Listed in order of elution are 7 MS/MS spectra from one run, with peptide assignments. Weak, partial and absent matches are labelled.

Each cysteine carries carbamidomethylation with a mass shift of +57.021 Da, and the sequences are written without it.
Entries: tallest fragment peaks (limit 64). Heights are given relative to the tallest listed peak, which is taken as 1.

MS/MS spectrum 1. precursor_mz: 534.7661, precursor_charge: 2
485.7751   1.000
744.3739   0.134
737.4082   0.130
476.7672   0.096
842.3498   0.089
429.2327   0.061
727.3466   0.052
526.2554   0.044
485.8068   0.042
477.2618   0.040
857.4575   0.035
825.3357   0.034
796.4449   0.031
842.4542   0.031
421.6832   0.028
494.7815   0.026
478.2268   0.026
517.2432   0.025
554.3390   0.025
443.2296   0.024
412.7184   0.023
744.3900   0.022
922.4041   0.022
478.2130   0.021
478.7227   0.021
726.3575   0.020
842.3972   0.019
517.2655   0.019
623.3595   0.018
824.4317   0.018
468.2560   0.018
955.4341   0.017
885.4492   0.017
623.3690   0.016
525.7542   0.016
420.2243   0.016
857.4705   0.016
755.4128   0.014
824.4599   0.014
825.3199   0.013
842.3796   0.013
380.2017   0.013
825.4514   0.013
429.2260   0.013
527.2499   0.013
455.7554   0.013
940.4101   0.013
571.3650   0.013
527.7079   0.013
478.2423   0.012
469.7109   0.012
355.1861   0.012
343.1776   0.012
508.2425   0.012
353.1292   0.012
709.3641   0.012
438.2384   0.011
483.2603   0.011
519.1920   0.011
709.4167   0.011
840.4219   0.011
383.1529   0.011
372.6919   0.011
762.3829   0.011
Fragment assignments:
842.3498 y7
421.6832 y7++
955.4341 y8 +L
478.2268 y8++
554.3390 b5
755.4128 b7 +SN
922.4041 b8 +S[Phospho]
744.3739 y7-H3PO4
825.3199 y7-NH3
372.6919 y7-H3PO4++
857.4575 y8-H3PO4
429.2327 y8-H3PO4++
469.7109 y8-NH3++
623.3595 b6-H2O
737.4082 b7-H2O
824.4317 b8-H3PO4
412.7184 b8-H3PO4++
485.7751 p-H3PO4++
525.7542 p-H2O++
526.2554 p-NH3++
Putative peptide: LLGRNSNS[Phospho]K
Confidence: weak, 60%
Other candidates: LLGRNS[Phospho]NSK (weak, 40%)
The site of the modification is ambiguous.
From protein: Cold shock domain-containing protein E1 (CSDE1, O75534)
Location: 509-517
Observed mass: 1067.518 Da

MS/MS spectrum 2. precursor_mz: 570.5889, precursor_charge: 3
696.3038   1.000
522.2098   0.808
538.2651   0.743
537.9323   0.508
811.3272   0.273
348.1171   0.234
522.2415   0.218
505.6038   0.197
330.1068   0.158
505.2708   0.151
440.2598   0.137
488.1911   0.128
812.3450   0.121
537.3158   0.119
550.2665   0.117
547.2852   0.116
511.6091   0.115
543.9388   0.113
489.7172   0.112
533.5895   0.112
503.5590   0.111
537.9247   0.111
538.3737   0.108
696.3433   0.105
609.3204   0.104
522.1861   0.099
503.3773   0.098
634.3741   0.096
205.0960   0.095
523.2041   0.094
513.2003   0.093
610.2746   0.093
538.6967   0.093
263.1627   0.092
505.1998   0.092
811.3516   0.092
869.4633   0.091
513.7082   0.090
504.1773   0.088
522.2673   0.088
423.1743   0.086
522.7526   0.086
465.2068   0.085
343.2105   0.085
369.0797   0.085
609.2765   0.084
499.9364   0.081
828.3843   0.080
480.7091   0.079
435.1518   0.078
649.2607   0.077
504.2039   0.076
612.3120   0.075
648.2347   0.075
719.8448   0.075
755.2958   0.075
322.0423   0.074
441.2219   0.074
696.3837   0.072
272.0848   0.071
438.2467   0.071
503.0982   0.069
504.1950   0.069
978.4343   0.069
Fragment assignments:
343.2105 y3 +PAR
440.2598 y4 +P
537.3158 y5 +P
634.3741 y6 +P
369.0797 b3 +S[Phospho]NS
538.6967 b8++
696.3837 b6-H3PO4
978.4343 b8-H3PO4
489.7172 b8-H3PO4++
537.9323 p-H3PO4+++
538.2651 p-H3PO4+++ M+1
Putative peptide: S[Phospho]NSLRRDS[Phospho]PPPPAR
Confidence: weak, 55%
Other candidates: SNS[Phospho]LRRDS[Phospho]PPPPAR (very weak, 25%); S[Phospho]NS[Phospho]LRRDSPPPPAR (very weak, 5%)
The site of the modification is ambiguous.
From protein: Serine/threonine-protein kinase PAK 4 (PAK4, O96013)
Location: 97-110
Observed mass: 1708.745 Da

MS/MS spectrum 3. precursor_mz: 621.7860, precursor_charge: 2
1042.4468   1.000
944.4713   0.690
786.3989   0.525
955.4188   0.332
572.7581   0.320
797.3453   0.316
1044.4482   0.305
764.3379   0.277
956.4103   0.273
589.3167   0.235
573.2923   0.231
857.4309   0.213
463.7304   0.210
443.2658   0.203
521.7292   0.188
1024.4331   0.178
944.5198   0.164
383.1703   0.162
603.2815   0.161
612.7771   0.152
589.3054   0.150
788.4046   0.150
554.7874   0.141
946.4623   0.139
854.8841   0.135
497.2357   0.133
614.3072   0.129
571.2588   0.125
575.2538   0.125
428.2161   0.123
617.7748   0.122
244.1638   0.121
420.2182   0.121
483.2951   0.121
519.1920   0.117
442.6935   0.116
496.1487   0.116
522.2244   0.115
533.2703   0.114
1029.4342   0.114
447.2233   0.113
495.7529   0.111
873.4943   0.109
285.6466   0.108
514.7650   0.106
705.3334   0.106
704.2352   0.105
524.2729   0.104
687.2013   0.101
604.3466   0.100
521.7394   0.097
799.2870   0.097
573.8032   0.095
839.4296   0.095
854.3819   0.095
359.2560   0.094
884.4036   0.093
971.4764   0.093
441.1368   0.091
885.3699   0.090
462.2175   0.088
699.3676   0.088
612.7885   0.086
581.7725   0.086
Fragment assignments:
244.1638 y2 +PK
797.3453 y7
442.6935 y8++ +S
955.4188 y9 +A
1042.4468 y10 +S
521.7292 y10++
571.2588 y11++ +V
699.3676 y7-H3PO4
786.3989 y8-H3PO4
857.4309 y9-H3PO4
944.4713 y10-H3PO4
1024.4331 y10-H2O
428.2161 b5-H2O
612.7771 p-H2O++
Putative peptide: TVSASS[Phospho]TGDLPK
Confidence: moderate, 80%
Other candidates: TVSASST[Phospho]GDLPK (very weak, 15%)
The site of the modification is ambiguous.
From protein: SRSF protein kinase 2 (SRPK2, P78362)
Location: 492-503
Observed mass: 1241.557 Da

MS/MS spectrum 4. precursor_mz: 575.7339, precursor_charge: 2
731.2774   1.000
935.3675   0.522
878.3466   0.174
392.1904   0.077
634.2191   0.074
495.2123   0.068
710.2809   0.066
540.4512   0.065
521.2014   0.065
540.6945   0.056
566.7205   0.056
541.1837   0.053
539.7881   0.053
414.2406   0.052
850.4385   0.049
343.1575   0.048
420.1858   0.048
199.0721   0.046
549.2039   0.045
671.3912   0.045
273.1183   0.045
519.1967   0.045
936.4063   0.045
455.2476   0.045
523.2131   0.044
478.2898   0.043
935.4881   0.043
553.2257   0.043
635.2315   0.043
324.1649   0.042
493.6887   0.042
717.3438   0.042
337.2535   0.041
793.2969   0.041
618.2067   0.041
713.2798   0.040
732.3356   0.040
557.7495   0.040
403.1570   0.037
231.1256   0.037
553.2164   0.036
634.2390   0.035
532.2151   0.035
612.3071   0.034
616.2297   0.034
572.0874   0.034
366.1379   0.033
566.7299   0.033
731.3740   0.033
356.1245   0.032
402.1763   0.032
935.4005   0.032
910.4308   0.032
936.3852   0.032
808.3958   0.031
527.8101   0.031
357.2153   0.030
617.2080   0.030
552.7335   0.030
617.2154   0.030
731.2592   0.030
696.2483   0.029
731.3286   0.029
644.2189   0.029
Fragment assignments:
519.1967 y3 +TY[Phospho]R
634.2191 y4 +D
731.2774 y5 +P
366.1379 y5++
878.3466 y6 +F
935.3675 y7 +G
532.2151 y8++ +Q
273.1183 b3 +SQG
420.1858 b4 +F
617.2080 y4-NH3
523.2131 y8-H2O++
199.0721 b2-NH3
402.1763 b4-H2O
403.1570 b4-NH3
392.1904 a4
566.7299 p-H2O++
Putative peptide: SQGFPDTY[Phospho]R
Confidence: very strong, 99%
Monoisotopic mass: 1149.4492 Da
Error: +3.5 ppm
From protein: DNA (cytosine-5)-methyltransferase 1 (DNMT1, P26358)
Location: 1556-1564
Observed mass: 1149.453 Da

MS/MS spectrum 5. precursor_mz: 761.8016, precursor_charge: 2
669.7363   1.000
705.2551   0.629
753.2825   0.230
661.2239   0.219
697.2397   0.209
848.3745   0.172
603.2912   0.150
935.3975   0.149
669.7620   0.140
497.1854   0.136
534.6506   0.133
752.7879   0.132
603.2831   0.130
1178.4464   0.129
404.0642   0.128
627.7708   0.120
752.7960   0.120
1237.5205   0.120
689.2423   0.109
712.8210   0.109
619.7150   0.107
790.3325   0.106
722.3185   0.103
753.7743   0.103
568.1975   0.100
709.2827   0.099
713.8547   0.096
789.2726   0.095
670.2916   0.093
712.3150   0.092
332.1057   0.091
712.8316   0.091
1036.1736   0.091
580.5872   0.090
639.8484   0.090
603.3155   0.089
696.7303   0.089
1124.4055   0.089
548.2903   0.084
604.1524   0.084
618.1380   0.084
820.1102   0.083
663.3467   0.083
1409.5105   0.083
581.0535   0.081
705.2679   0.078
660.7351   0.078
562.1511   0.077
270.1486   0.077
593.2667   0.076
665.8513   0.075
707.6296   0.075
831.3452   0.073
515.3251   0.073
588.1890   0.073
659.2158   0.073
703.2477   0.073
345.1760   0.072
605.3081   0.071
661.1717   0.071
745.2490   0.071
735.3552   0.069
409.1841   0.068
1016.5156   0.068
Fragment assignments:
603.2912 y5
848.3745 y7 +NM
935.3975 y8 +S
1178.4464 y9 +Y[Phospho]
669.7363 y10++ +C
1409.5105 y11 +A
705.2551 y11++
588.1890 b4
789.2726 b6 +SN
1124.4055 b9 +MGF
831.3452 y7-NH3
660.7351 y10-H2O++
661.2239 y10-NH3++
696.7303 y11-NH3++
712.8210 p-H3PO4++
752.7879 p-H2O++
753.2825 p-NH3++
Putative peptide: IACY[Phospho]SNMGFHDK
Confidence: very strong, 99%
Monoisotopic mass: 1521.5782 Da
Error: +6.9 ppm
From protein: Zinc finger CCCH domain-containing protein 7A (ZC3H7A, Q8IWR0)
Location: 96-107
Observed mass: 1521.589 Da

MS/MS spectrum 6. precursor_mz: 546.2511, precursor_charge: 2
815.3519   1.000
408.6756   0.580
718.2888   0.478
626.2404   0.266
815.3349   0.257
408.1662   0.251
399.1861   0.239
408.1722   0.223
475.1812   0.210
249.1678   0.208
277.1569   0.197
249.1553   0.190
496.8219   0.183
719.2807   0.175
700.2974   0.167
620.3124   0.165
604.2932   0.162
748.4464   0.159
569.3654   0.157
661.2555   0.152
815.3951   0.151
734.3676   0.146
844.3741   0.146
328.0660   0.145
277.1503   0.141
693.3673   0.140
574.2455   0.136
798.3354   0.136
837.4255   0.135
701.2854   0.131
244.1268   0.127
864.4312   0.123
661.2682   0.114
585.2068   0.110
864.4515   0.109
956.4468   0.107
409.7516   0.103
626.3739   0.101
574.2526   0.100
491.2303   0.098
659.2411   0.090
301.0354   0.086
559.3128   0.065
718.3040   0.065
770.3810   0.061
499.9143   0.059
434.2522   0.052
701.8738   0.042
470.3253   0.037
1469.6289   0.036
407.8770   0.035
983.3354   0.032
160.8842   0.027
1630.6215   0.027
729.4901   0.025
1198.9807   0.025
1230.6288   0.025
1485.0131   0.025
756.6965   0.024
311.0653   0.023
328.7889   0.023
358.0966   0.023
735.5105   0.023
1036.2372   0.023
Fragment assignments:
574.2455 y4
661.2682 y5 +S
718.2888 y6 +G
815.3519 y7 +P
408.1722 y7++
277.1569 b2 +LY
249.1553 a2
Putative peptide: LYPGSVY[Phospho]GR
Confidence: very strong, 98%
Monoisotopic mass: 1090.4849 Da
Error: +2.5 ppm
From protein: Structural maintenance of chromosomes protein 1A (SMC1A, Q14683)
Location: 510-518
Observed mass: 1090.488 Da

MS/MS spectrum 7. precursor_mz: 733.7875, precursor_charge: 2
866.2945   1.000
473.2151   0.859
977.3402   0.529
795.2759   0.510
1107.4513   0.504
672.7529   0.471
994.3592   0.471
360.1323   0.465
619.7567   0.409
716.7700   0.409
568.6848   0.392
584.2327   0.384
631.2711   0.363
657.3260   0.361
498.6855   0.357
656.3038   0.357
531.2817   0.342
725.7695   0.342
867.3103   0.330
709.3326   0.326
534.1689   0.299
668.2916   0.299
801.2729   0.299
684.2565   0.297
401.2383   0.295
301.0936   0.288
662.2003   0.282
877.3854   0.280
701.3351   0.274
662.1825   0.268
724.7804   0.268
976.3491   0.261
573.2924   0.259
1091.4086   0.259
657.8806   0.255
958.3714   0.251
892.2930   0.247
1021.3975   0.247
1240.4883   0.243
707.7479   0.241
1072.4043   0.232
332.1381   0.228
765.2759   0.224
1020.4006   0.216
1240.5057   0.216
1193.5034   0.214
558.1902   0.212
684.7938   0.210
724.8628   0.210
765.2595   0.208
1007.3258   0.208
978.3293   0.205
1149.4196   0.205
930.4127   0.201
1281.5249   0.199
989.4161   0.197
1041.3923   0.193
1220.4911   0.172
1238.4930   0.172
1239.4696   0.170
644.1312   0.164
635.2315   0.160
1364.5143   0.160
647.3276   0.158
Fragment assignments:
765.2595 y5
866.2945 y6 +T
994.3592 y7 +Q
1107.4513 y8 +L
1238.4930 y9 +M
619.7567 y9++
360.1323 b3 +NNM
473.2151 b4 +L
976.3491 y7-H2O
977.3402 y7-NH3
1220.4911 y9-H2O
332.1381 a3
684.7938 p-H3PO4++
724.7804 p-H2O++
Putative peptide: NNMLQTMDY[Phospho]EK
Confidence: very strong, 99%
Monoisotopic mass: 1465.5619 Da
Error: -1.0 ppm
From protein: Zinc finger protein 518A (ZNF518A, Q6AHZ1)
Location: 538-548
Observed mass: 1465.560 Da

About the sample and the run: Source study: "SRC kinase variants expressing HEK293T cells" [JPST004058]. Source organism: Homo sapiens. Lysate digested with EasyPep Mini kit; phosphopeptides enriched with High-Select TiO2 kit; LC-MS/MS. The digesting enzyme was trypsin.